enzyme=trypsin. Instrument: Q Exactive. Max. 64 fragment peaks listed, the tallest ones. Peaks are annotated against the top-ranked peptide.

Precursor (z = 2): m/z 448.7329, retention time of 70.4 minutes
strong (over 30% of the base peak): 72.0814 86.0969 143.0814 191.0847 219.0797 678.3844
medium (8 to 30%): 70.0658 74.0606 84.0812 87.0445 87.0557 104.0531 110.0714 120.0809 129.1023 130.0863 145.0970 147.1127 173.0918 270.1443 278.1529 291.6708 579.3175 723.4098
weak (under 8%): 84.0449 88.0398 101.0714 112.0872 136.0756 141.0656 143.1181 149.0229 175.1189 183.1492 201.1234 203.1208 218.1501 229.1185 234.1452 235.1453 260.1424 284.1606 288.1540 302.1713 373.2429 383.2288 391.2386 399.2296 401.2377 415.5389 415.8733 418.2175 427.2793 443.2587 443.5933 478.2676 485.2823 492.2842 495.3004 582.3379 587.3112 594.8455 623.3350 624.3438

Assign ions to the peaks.
y1 +K = 147.1127, y2 +M = 278.1529, y3 +I = 391.2386, y4 +T = 492.2842, y5 +S = 579.3175, y6 +V = 678.3844, b2 +SM = 219.0797, y1-H2O = 129.1023, y1-NH3 = 130.0863, y2-H2O = 260.1424, a2 = 191.0847, int VST-H2O = 270.1443, int STI-H2O = 284.1606, int VST = 288.1540, int STI = 302.1713, int VSTI = 401.2377, imm. V = 72.0814, imm. T = 74.0606, imm. K-NH3 = 84.0812, imm. L/I = 86.0969, imm. M = 104.0531

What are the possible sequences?
SMVSTIMK
Certainty: 99%

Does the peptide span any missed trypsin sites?
No missed sites.

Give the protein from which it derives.
Dual E2 ubiquitin-conjugating enzyme/E3 ubiquitin-protein ligase BIRC6 (BIRC6, Q9NR09, Homo sapiens), residues 3124 to 3131; number of other genes with the same peptide: 1.

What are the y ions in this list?
y1, y2, y3, y4, y5 and y6.

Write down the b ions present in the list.
b2.